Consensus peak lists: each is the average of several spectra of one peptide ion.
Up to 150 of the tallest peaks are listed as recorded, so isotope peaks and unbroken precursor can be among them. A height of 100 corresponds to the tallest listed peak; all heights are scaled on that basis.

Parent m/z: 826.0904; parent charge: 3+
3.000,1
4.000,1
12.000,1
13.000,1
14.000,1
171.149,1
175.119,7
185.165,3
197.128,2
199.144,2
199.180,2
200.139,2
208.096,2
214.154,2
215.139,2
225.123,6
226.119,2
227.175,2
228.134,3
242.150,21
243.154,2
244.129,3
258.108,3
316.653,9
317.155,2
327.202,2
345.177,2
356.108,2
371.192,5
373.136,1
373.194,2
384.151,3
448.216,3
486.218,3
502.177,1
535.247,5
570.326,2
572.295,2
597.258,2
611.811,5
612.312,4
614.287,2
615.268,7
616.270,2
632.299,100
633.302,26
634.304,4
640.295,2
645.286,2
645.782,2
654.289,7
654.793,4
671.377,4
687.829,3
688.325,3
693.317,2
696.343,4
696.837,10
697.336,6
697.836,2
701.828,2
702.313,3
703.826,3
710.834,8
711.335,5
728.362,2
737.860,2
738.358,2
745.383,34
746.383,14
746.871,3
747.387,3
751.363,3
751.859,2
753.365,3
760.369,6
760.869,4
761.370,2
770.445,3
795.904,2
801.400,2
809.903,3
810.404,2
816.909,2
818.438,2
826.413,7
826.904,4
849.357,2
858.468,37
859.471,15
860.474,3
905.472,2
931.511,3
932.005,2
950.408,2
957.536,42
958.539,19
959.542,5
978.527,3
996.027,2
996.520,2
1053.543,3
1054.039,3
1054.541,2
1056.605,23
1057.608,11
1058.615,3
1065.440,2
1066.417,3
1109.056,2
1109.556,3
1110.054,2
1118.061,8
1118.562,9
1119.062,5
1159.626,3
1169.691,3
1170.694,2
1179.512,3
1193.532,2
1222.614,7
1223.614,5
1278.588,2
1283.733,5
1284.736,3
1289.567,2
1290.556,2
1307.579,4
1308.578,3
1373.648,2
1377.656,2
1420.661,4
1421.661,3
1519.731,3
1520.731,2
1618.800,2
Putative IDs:
#1 LQEDESFTN[Deamidated]KNIVVILPSSGER (secure, 98%)
Mods: deamidation on N9; Matched intensity: 81%; Bonds covered: 17 of 21; Order taken from the database: L1-Q2, S6-F7, S19-E21
Assigned peaks: 171.149 -> internal-VV-CO, 175.119 -> y1, 199.144 -> internal-VV, 199.180 -> internal-IL-CO, 200.139 -> internal-NI-CO, 214.154 -> a2, 225.123 -> b2-NH3, 227.175 -> internal-IL, 228.134 -> internal-NI, 242.150 -> b2, 243.154 -> b2 isotope, 244.129 -> internal-N[Deamidated]K, 258.108 -> internal-QE, 316.653 -> y6^2+, 317.155 -> y6^2+ isotope, 327.202 -> internal-NIV, 345.177 -> internal-TN[Deamidated]K, 371.192 -> b3, 373.136 -> internal-QED, 373.194 -> y7^2+, 448.216 -> y4, 486.218 -> b4, 502.177 -> internal-QEDE, 535.247 -> y5, 614.287 -> y6-H2O, 615.268 -> b5, 616.270 -> b5 isotope, 632.299 -> y6, 633.302 -> y6 isotope, 634.304 -> y6 2nd isotope, 645.286 -> b11-H2O^2+, 645.782 -> b11-NH3^2+, 654.289 -> b11^2+, 654.793 -> b11^2+ isotope, 701.828 -> b12-H2O^2+, 710.834 -> b12^2+, 711.335 -> b12^2+ isotope, 728.362 -> y7-NH3, 745.383 -> y7, 746.383 -> y7 isotope, 747.387 -> y7 2nd isotope, 751.363 -> b13-H2O^2+, 751.859 -> b13-H2O^2+ isotope, 760.369 -> b13^2+, 760.869 -> b13^2+ isotope, 761.370 -> b13^2+ 2nd isotope, 809.903 -> b14^2+, 810.404 -> b14^2+ isotope, 849.357 -> b7, 858.468 -> y8, 859.471 -> y8 isotope, 860.474 -> y8 2nd isotope, 931.511 -> y17^2+, 932.005 -> y17^2+ isotope, 950.408 -> b8, 957.536 -> y9, 958.539 -> y9 isotope, 959.542 -> y9 2nd isotope, 996.027 -> y18^2+, 996.520 -> y18^2+ isotope, 1053.543 -> y19^2+, 1054.039 -> y19^2+ isotope, 1054.541 -> y19^2+ 2nd isotope, 1056.605 -> y10, 1057.608 -> y10 isotope, 1058.615 -> y10 2nd isotope, 1065.440 -> b9, 1109.056 -> y20-H2O^2+, 1109.556 -> y20-NH3^2+, 1110.054 -> y20-NH3^2+ isotope, 1118.061 -> y20^2+, 1118.562 -> y20^2+ isotope, 1119.062 -> y20^2+ 2nd isotope, 1169.691 -> y11, 1170.694 -> y11 isotope, 1193.532 -> b10, 1283.733 -> y12, 1284.736 -> y12 isotope, 1289.567 -> b11-H2O, 1290.556 -> b11-NH3, 1307.579 -> b11, 1308.578 -> b11 isotope, 1420.661 -> b12, 1421.661 -> b12 isotope, 1519.731 -> b13, 1520.731 -> b13 isotope, 1618.800 -> b14

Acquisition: Species sampled: Escherichia coli. Fragmentation technique: HCD.